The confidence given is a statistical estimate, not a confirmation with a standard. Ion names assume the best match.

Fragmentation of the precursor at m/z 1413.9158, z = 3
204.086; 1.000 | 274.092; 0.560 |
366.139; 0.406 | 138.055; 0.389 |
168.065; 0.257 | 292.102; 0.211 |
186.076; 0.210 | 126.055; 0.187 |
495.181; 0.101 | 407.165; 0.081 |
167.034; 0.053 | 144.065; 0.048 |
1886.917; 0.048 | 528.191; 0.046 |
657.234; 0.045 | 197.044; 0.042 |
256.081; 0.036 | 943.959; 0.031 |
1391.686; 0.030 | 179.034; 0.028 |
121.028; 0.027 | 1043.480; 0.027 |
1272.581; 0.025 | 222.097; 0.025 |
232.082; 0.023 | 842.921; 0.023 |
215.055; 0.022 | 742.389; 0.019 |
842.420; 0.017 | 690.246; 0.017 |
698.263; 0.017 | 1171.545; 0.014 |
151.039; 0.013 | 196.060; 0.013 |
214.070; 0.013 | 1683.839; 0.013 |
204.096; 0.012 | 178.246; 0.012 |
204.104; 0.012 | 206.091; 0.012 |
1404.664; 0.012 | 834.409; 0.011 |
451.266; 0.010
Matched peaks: y3 +YLR = 451.27 | y5 +QY = 742.39 | y8 +GED = 1043.48 | y9 +Q = 1171.55 | y10 +T = 1272.58 | HexNAc fragment oxonium = 138.06 | HexNAc fragment oxonium = 144.07 | HexNAc-2H2O oxonium = 168.07 | HexNAc-H2O oxonium = 186.08 | HexNAc oxonium = 204.09 | HexHexNAc oxonium = 366.14 | Hex2HexNAc oxonium = 528.19 | Y0++ = 842.42 | Y1++ = 943.96 | Y0 = 1683.84 | Y1 = 1886.92 | Y0++ isotope = 842.92
Possible sequences: {"LANLTQGEDQYYLR, glycosylated (about 2556 Da of glycan, composition uncertain)": "90%"}
Observed mass: 4238.726 Da

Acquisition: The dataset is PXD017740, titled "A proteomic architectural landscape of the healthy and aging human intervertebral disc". The sample was taken from Homo sapiens. Recorded for this sample: material: intervertebral disc; extract: 4M guanidine hydrochloride extract, tryptic peptides; fraction: high pH reversed-phase fraction 2. Protein cleavage by trypsin. Precursors were fragmented using HCD; instrument: Orbitrap Fusion Lumos.